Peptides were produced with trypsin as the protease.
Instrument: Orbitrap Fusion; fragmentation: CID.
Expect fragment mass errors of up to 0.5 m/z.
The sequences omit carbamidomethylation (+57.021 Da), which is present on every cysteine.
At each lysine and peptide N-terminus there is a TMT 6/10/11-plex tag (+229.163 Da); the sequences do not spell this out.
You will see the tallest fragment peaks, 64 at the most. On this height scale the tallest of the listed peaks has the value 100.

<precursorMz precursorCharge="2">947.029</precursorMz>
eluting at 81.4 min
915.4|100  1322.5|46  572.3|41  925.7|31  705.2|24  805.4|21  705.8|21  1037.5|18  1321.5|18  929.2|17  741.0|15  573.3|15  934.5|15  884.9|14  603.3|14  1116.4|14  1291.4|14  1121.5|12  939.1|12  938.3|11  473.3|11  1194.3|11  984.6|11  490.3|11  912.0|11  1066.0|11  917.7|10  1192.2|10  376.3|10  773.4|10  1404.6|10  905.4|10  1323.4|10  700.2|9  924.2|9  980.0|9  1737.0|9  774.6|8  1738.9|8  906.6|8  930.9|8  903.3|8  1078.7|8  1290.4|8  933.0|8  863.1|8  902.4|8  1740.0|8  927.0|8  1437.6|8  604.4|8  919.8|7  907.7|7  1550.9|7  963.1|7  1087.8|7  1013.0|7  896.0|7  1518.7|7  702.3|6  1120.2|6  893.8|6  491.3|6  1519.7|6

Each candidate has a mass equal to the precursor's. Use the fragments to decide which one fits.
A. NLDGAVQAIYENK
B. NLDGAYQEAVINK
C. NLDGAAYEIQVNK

Option B, NLDGAYQEAVINK. Count of matched b and y ions: 5 for A, 12 for B and 6 for C.

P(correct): 99%
Assignments: {"376.3": "y1", "490.3": "y2", "603.3": "y3", "702.3": "y4", "773.4": "y5", "902.4": "y6", "1321.5": "y10", "572.3": "b3", "700.2": "b5", "1290.4": "b10", "473.3": "y2-NH3", "938.3": "precursor-H2O²⁺", "573.3": "b3 M+1"}